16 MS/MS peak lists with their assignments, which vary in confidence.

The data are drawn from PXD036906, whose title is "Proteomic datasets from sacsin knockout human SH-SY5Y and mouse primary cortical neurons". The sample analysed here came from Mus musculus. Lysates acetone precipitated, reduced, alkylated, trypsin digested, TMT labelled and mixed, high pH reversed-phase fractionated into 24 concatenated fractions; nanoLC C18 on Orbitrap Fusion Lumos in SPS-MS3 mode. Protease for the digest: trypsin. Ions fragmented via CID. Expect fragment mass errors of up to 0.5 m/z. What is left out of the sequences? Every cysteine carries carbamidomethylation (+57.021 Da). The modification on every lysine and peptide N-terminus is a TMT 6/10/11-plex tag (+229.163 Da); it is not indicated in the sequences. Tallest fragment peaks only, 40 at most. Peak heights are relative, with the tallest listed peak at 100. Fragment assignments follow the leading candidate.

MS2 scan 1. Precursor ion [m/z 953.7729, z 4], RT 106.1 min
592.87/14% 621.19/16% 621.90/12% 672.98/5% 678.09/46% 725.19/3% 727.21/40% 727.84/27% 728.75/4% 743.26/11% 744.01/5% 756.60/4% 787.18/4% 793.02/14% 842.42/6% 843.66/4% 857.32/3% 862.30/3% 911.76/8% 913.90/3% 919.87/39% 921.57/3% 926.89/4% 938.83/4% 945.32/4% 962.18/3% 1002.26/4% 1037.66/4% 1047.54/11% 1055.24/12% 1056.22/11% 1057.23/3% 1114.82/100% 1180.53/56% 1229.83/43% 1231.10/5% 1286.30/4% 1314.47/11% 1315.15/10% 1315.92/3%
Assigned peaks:
y_18 2+: 1114.82
y_19 2+: 1180.53
y_20 2+: 1229.83
b_12 2+: 727.21
b_10 2+: 621.19
b_13 2+: 793.02
b_9 2+: 592.87
y_9: 1055.24
b_5: 743.26
y_22 2+: 1314.47
b_6: 842.42
y_5: 672.98
y_14 2+: 945.32
y_16 2+: 1037.66
y_21 2+: 1286.30
b_5-H2O: 725.19
Leading candidate: LSVLTVQDVGLVMPGAIMCSVKPDGIPQLCR
Confidence: 99%
From protein: Disco interacting protein 2 homolog C (Dip2c, E9PWR4)
Order not shown by the fragments: L1-T5, Q7-V9, P14-G15, A16-I17, M18-K22, P23-I26, P27-R31

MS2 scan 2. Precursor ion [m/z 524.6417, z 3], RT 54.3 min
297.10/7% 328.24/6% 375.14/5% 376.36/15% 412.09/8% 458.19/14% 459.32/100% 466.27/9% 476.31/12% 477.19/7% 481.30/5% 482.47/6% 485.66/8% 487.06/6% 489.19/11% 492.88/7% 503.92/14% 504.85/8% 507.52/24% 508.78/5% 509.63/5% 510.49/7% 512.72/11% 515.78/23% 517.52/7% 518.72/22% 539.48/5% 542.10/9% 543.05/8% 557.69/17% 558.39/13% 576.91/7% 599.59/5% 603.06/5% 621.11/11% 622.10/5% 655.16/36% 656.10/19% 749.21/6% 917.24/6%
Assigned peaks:
y_8 2+: 459.32
b_4: 655.16
y_9 2+: 515.78
prec-H2O 3+: 518.72
b_4 13C: 656.10
b_8 2+: 557.69
y_4: 458.19
b_7 2+: 476.31
y_5: 621.11
b_3: 542.10
y_6: 749.21
y_8: 917.24
y_5-H2O: 603.06
y_6 2+: 375.14
y_5 13C: 622.10
Leading candidate: QALLPAQYPVSR
Confidence: 90%
From protein: G protein-regulated inducer of neurite outgrowth 3 (Gprin3, Q8BWS5)
Order not shown by the fragments: Q1-L3, P5-A6, P9-R12

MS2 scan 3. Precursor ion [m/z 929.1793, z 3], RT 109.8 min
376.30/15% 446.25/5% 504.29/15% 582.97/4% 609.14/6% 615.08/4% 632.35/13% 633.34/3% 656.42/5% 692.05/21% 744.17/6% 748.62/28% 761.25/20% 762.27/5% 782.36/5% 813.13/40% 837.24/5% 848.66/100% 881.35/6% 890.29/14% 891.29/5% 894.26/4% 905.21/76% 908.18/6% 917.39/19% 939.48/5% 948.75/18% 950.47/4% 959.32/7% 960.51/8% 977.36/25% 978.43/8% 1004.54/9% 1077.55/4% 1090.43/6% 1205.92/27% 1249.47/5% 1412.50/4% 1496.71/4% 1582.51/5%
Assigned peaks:
b_15 2+: 848.66
b_16 2+: 905.21
b_14 2+: 813.13
b_13 2+: 748.62
b_21 2+: 1205.92
y_6: 977.36
b_12 2+: 692.05
y_4: 761.25
b_17 2+: 948.75
y_2: 504.29
y_1: 376.30
y_5: 890.29
y_3: 632.35
b_18-NH3 2+ or b_18-H2O 2+: 1004.54
y_6 13C: 978.43
y_6-H2O: 959.32
b_7: 881.35
y_7: 1090.43
y_4-NH3: 744.17
b_17-H2O 2+: 939.48
y_5 13C: 891.29
b_6: 782.36
b_11 2+: 656.42
y_4 13C: 762.27
b_19 2+: 1077.55
b_8-H2O: 950.47
y_3 13C: 633.34
Leading candidate: GLDPAVVSTLEALEALSEEQQK
Confidence: 90%
From protein: FERM and PDZ domain-containing protein 4 (Frmpd4, A2AFR3)
Order not shown by the fragments: G1-V6, S8-E11

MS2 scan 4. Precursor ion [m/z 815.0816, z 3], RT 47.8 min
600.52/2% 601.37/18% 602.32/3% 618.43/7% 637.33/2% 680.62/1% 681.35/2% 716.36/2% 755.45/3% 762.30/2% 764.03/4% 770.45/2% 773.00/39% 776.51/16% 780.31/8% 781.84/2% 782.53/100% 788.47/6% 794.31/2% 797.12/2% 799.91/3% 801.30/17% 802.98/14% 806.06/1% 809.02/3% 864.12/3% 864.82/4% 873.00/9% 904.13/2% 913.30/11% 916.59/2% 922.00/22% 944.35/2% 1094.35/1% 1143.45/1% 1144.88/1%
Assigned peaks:
prec-H3PO4 3+: 782.53
y_11 2+: 773.00
b_13 2+ or y_14-H3PO4 2+: 922.00
y_4: 601.37
b_6-H3PO4: 801.30
b_13-H3PO4 2+: 873.00
b_4: 618.43
y_11-H2O 2+: 764.03
y_4 13C: 602.32
b_11 2+: 799.91
b_10-H2O 2+: 755.45
y_5: 716.36
Leading candidate: ATTDNS(ph)PSSKAEDGPAK
Confidence: 98%
From protein: Neuromodulin (Gap43, P06837)
Order not shown by the fragments: A1-D4, N5-S6, P7-A11, G14-K17

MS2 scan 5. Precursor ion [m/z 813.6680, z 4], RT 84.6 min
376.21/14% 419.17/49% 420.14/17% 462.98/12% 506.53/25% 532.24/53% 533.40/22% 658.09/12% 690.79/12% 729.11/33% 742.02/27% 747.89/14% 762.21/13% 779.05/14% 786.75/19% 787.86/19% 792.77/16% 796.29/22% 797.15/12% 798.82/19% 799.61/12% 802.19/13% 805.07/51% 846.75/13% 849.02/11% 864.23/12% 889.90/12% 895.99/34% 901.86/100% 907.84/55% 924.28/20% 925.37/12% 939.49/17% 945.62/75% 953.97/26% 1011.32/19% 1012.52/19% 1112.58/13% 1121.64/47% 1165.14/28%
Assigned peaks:
y_4: 532.24
y_3: 419.17
y_4 13C: 533.40
b_7 or b_16-H2O 2+: 924.28
b_8: 1011.32
y_3 13C: 420.14
Leading candidate: PGPTQTLSPNGENNNDIIQDNGTIIPFR
Confidence: 60%
Next best: none of these - 40%

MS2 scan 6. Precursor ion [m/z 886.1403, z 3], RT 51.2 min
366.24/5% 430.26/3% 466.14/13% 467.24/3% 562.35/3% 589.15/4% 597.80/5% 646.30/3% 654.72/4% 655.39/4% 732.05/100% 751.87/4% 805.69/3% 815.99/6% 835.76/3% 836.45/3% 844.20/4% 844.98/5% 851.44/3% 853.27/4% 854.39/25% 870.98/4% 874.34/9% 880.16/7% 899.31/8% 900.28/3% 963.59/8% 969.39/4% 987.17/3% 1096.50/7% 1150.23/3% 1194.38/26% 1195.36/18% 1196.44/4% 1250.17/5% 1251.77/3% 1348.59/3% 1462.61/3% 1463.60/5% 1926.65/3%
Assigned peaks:
y_16 2+: 732.05
b_12: 1194.38
a_8: 854.39
b_12 13C: 1195.36
y_4: 466.14
y_9: 899.31
b_21 2+: 963.59
prec-H2O 3+: 880.16
y_18 2+: 815.99
y_7 2+: 366.24
y_14 2+: 654.72
b_16 2+: 751.87
y_19 2+: 844.20
y_4 13C: 467.24
b_2: 430.26
b_14: 1348.59
y_16: 1462.61
y_9 13C: 900.28
Leading candidate: ISPSGPGGSGPAPGPGPASPAPPAPPPR
Confidence: 90%
From protein: SH3 and multiple ankyrin repeat domains protein 3 (Shank3, Q4ACU6)
Order not shown by the fragments: I1-S2, P3-S9, P11-A12, P13-G14, P15-G16, P17-S19, P20-A21, P22-A24, P25-R28

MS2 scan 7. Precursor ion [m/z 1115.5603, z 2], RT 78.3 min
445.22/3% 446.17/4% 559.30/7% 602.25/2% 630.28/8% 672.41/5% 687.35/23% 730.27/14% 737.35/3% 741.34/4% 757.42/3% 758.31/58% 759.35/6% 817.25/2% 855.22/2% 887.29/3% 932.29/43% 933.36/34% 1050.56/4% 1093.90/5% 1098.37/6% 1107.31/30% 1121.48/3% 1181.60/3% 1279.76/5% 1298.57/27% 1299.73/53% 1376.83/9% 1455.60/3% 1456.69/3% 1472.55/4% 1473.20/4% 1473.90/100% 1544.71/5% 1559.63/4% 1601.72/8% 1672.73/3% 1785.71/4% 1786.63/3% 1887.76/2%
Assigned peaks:
b_7: 932.29
prec-NH3 2+: 1107.31
y_9: 1298.57
a_9: 1098.37
b_2: 446.17
b_6: 817.25
Leading candidate: TDGQGEDPPEVLEEEK
Confidence: 60%
Next best: none of these - 40%

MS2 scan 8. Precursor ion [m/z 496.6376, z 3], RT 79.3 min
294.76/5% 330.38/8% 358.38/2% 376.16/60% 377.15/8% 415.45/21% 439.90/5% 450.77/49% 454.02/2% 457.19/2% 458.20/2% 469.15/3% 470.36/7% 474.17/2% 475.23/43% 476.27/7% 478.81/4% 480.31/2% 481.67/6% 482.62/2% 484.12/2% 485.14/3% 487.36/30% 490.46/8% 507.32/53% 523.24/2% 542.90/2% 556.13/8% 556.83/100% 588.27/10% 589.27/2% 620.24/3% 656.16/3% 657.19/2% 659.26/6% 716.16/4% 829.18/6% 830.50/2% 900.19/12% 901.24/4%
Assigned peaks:
b_8 2+: 556.83
y_1: 376.16
b_7 2+: 507.32
b_6 2+: 450.77
y_2: 475.23
b_5 2+: 415.45
b_6: 900.19
y_3: 588.27
y_4 2+: 330.38
y_1 13C: 377.15
y_2 13C: 476.27
y_4: 659.26
b_5: 829.18
b_6 13C: 901.24
b_4: 716.16
y_2-NH3: 458.20
y_3 13C: 589.27
Leading candidate: GQDWIALVK
Confidence: 99%
From protein: PHD finger protein 20-like protein 1 (Phf20l1, A0A2R8VHV1)
Order not shown by the fragments: G1-W4

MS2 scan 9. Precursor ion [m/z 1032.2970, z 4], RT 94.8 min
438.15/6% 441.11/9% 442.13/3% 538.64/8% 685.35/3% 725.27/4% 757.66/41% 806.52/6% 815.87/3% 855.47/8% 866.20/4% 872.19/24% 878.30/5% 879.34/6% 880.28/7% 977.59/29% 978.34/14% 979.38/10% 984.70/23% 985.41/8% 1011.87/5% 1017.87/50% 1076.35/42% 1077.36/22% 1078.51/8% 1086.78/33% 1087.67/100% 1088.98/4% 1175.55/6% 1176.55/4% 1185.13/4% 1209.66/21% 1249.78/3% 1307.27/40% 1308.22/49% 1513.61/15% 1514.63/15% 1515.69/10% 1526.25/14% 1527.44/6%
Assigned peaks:
y_7: 1076.35
y_11 2+: 757.66
b_20 2+: 1307.27
b_16 2+: 1086.78
y_15 2+: 977.59
y_7 13C: 1077.36
y_11 13C: 1514.63
y_11: 1513.61
b_24 2+: 1526.25
b_3-H2O: 441.11
y_7 2+: 538.64
y_13 2+: 855.47
y_8: 1175.55
y_8 13C: 1176.55
y_17 2+: 1185.13
b_3-H2O 13C: 442.13
Leading candidate: AASAFFTYVSLNQEGKPM(ox)PVPQLVPETEDEK
Confidence: 90%
From protein: Cytosolic acyl coenzyme A thioester hydrolase (Acot7, Q91V12)
Order not shown by the fragments: A1-E14, G15-K16, P17-M18, P19-V20, P21-L23, P25-K31

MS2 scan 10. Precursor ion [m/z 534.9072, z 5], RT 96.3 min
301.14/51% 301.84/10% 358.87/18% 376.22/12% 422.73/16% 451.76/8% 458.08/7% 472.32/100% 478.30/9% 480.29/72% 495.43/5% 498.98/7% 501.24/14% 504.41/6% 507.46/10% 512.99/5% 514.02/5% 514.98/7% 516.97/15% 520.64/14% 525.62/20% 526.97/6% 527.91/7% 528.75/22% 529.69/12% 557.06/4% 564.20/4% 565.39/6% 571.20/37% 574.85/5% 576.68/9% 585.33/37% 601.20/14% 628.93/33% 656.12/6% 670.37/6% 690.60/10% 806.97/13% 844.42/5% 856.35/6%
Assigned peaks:
b_7 2+: 472.32
y_7 2+: 480.29
y_3 2+: 301.14
b_9 2+: 585.33
b_10 2+: 628.93
y_4 2+: 358.87
y_3: 601.20
b_13 2+: 806.97
y_1: 376.22
y_6 2+: 451.76
y_2: 504.41
b_6: 844.42
Leading candidate: ISTLEAVLISNNQVGSVDPQK
Confidence: 90%
From protein: Leucine-rich repeat-containing protein 40 (Lrrc40, Q9CRC8)
Order not shown by the fragments: I1-A6, N11-Q13, S16-V17

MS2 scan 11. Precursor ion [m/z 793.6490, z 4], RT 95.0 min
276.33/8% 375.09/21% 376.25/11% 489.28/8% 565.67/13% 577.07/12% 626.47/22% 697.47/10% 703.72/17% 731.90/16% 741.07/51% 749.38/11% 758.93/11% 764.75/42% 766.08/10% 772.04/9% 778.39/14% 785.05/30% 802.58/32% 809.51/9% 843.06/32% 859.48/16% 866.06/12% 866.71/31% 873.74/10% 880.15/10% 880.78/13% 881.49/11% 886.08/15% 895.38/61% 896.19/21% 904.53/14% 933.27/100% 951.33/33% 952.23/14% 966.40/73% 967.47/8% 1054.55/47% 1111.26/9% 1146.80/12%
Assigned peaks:
b_17 2+: 1054.55
y_8: 951.33
b_13 2+: 802.58
y_13 2+: 785.05
y_3: 375.09
b_14 2+: 859.48
y_8 13C: 952.23
b_7: 904.53
b_9 2+: 565.67
b_19 2+: 1146.80
y_6: 749.38
b_18 2+: 1111.26
y_2: 276.33
Leading candidate: QPAAVHALIDETQNCDDIAMNFLVTR
Confidence: 90%
From protein: Exostosin-like 2 (Extl2, Q9ES89)
Order not shown by the fragments: Q1-A7, D10-Q13, C15-D17, N21-L23, T25-R26

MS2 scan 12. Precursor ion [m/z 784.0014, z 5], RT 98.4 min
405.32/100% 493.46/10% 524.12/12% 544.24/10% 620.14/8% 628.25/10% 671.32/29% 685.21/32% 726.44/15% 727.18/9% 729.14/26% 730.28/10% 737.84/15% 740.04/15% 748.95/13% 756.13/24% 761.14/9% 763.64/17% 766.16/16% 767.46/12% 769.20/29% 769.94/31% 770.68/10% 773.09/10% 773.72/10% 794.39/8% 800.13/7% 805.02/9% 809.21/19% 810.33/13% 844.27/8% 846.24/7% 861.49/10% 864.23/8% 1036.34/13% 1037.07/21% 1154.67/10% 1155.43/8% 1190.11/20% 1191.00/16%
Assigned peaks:
y_6 2+: 405.32
y_16 2+: 861.49
b_22 2+: 1154.67
y_3: 544.24
y_15 2+: 805.02
b_10 2+: 620.14
Leading candidate: DVFAALGS(ph)PAPATGASGQASELAPSTADSAVPPAPAK
Confidence: 30%
Next best: DVFAALGSPAPATGASGQAS(ph)ELAPSTADSAVPPAPAK - 10%; DVFAALGSPAPATGAS(ph)GQASELAPSTADSAVPPAPAK - 10%; DVFAALGSPAPAT(ph)GASGQASELAPSTADSAVPPAPAK - 5%; none of these - 45%
The site of the modification is ambiguous.

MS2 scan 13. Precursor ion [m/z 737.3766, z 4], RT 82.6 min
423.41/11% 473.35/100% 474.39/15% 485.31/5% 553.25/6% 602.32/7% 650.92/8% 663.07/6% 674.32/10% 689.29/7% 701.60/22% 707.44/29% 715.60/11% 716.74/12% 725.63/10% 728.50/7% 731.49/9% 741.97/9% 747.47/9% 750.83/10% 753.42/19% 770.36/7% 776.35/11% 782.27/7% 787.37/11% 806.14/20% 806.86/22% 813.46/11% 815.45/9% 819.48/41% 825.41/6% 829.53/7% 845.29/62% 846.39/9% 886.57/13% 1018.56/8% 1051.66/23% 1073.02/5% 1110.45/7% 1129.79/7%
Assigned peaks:
y_2: 473.35
b_7: 845.29
y_17 2+: 1051.66
y_2 13C: 474.39
b_7 2+: 423.41
y_10 2+: 674.32
b_7 13C: 846.39
y_3: 602.32
b_20 2+: 1129.79
y_4: 689.29
b_19 2+: 1073.02
Leading candidate: EGATGAEPPQTETTSESLELSEPK
Confidence: 90%
From protein: Ankyrin-2 (Ank2, Q8C8R3)
Order not shown by the fragments: E1-E7, P8-T14, S15-E19, P23-K24

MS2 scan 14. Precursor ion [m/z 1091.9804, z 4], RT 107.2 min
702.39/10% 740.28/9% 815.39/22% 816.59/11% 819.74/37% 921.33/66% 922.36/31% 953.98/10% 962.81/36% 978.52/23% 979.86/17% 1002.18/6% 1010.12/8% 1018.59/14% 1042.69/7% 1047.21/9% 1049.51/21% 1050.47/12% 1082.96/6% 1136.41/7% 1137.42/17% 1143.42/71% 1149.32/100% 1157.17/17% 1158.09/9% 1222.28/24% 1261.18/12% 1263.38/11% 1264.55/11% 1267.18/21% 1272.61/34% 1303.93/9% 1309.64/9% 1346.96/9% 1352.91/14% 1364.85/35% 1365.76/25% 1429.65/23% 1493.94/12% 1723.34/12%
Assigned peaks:
y_7: 921.33
y_23 2+: 1364.85
y_7 13C: 922.36
b_6: 978.52
y_11: 1429.65
b_5: 815.39
b_7: 1049.51
y_19 2+: 1157.17
y_16 2+: 979.86
b_7 13C: 1050.47
b_5 13C: 816.59
b_4: 702.39
b_8: 1136.41
Leading candidate: LMEVLYASDEQEGQTEEPEAEEQAHDQQPQQQEEY
Confidence: 90%
From protein: Microtubule-associated protein RP/EB family member 2 (Mapre2, Q8R001)
Order not shown by the fragments: L1-V4, D9-E12, G13-E16, E17-E19, A20-A24, H25-Q28, P29-Y35

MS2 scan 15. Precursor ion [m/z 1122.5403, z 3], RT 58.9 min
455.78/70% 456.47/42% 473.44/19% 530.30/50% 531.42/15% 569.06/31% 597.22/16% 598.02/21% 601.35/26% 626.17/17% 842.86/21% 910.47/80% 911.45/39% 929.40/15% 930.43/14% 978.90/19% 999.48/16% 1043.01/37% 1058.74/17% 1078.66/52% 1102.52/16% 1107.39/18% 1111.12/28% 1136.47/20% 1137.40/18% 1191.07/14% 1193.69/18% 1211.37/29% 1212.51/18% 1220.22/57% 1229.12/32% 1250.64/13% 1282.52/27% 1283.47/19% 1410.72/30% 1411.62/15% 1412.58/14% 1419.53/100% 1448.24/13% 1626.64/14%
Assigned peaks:
y_7: 910.47
y_7 2+: 455.78
y_3: 530.30
y_7 13C: 911.45
y_9 2+: 569.06
b_17: 1410.72
b_14: 1211.37
b_15: 1282.52
y_4: 601.35
y_9: 1136.47
y_19 2+: 978.90
b_15 13C: 1283.47
y_2: 473.44
b_14 13C: 1212.51
y_10: 1193.69
y_9 13C: 1137.40
y_11 2+: 626.17
b_25 2+: 1058.74
b_10: 929.40
y_3 13C: 531.42
b_17 13C: 1411.62
y_25 2+: 1191.07
y_11: 1250.64
Leading candidate: GQGAGAGGGSGPGAAGAGSAGCTATGGPEPPDAGPK
Confidence: 90%
From protein: Metabotropic glutamate receptor 5 (Grm5, Q3UVX5)
Order not shown by the fragments: G1-S10, P12-A14, G16-A17, G18-T25, P28-E29, P30-D32, P35-K36

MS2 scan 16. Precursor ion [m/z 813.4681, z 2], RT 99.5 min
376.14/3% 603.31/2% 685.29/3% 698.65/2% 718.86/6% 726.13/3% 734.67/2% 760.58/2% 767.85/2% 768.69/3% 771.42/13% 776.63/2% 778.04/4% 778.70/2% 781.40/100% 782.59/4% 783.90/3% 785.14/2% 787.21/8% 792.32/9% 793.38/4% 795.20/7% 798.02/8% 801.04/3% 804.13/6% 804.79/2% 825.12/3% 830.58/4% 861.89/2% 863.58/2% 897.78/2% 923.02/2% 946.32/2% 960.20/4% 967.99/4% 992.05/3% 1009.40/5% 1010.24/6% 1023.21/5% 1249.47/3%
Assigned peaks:
b_5: 787.21
y_11: 1249.47
b_3: 603.31
Leading candidate: M(ox)LLPSGSLFFLR
Confidence: 90%
Order not shown by the fragments: P4-S5, G6-R12